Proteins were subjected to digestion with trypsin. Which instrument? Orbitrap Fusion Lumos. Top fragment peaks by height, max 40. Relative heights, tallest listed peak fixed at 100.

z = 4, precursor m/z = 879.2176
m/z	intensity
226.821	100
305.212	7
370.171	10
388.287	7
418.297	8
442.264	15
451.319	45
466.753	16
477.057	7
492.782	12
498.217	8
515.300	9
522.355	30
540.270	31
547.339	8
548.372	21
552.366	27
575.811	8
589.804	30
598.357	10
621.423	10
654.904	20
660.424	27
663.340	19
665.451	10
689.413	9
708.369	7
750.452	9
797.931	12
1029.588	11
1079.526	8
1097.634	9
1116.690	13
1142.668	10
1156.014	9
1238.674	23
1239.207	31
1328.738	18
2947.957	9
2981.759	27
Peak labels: intact tag (305.21), y1 (451.32), y2 (522.36), y3 (621.42), b4 (689.41), b8 (1079.53), y8 (1116.69)
Possible identities:
1. (+304.21)-AALEGADM(+15.99)VFIAAGMGGGTGTGAAPVVAEVAK(+304.21) 0.60
Measured neutral mass: 3512.841 Da